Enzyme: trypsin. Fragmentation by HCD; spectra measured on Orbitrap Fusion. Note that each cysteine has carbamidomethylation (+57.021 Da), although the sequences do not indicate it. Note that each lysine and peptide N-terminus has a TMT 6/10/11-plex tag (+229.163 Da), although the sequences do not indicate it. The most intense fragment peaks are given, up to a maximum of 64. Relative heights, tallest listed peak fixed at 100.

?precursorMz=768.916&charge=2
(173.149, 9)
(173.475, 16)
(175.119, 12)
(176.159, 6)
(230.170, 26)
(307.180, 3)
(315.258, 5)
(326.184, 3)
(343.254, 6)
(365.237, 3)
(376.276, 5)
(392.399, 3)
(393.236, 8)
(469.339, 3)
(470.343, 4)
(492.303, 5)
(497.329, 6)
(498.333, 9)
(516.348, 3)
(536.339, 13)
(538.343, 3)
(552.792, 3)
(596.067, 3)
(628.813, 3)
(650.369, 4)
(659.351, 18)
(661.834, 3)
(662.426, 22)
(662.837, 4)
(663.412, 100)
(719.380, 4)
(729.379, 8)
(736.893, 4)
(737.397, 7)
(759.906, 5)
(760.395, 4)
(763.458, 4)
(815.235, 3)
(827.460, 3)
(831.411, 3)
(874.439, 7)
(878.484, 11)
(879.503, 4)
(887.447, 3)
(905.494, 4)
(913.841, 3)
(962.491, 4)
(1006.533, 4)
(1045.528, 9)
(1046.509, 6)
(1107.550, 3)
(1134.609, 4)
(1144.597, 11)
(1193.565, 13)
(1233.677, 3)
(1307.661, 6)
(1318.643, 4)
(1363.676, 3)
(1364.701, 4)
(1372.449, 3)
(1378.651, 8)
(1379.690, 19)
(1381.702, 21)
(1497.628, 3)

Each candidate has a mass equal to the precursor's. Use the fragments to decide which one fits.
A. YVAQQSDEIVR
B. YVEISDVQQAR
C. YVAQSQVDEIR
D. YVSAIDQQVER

D, sequence YVSAIDQQVER.

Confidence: secure, 99%
Annotated peaks: 175.12 y1; 230.17 intact tag; 365.24 a1; 393.24 b1; 492.30 b2; 650.37 b4; 659.35 y5; 759.91 precursor-H2O 2+; 760.40 precursor-NH3 2+; 763.46 b5; 878.48 b6; 887.45 y7; 1006.53 b7; 1045.53 y9; 1134.61 b8; 1144.60 y10; 1233.68 b9